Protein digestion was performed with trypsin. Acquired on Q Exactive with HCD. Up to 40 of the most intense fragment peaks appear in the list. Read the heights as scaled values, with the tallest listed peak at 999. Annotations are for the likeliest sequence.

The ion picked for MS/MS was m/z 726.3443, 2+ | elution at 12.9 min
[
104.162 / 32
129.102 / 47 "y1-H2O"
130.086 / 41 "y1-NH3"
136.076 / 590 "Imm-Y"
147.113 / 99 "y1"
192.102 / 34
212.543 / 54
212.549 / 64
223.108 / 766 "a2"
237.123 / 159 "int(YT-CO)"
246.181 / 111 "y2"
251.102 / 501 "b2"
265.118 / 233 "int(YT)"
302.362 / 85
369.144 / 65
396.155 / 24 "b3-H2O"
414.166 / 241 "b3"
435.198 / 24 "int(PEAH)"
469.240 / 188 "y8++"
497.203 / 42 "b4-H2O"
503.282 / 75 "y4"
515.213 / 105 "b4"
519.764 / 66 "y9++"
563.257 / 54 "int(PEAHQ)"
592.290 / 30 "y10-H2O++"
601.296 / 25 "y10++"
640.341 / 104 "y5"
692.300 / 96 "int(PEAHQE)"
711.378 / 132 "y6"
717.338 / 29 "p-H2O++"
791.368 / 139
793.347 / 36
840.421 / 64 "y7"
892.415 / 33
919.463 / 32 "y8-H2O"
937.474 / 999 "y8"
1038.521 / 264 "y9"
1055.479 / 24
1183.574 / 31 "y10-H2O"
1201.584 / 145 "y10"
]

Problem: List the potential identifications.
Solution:
1) SYYTPEAHQEVK (99%)

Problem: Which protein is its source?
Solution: Protein tyrosine phosphatase (C3928_04755, A0A2S6F1M7), residues 107 to 118; it is shared, with other genes numbering 3.

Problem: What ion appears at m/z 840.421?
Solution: The peak at m/z 840.421 is y7: the last 7 residues (EAHQEVK), charge 1+.

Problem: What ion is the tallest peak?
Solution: m/z 937.474 is due to y8, that is, the last 8 residues (PEAHQEVK), charge 1+.